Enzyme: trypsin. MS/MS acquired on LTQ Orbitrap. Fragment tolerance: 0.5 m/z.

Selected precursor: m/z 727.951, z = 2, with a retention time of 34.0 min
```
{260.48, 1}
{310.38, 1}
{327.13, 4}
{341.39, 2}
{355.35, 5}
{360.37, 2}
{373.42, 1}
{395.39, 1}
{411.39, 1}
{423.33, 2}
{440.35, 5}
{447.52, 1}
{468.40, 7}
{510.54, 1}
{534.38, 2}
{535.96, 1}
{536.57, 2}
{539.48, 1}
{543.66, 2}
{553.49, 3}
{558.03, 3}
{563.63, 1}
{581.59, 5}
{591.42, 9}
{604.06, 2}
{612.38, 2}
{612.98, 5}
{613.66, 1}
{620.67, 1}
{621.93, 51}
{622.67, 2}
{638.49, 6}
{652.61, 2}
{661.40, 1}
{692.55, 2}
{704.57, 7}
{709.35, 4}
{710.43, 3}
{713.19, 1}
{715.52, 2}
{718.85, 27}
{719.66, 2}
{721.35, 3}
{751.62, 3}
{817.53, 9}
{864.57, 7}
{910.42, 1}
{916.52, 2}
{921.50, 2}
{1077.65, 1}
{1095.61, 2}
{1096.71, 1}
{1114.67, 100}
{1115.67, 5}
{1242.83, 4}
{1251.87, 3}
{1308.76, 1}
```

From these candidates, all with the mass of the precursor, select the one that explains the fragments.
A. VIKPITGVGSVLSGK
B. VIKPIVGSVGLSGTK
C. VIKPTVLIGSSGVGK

VIKPTVLIGSSGVGK, choice C.

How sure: confident
What each peak is:
y6: 534.38
y7: 591.42
y8: 704.57
y9: 817.53
y10: 916.52
y12: 1114.67
y12(2+): 558.03
y13: 1242.83
y13(2+): 621.93
b6: 638.49
b7: 751.62
b8: 864.57
b13: 1251.87
y13-H2O(2+): 612.98
p-H2O(2+): 718.85
y12+i: 1115.67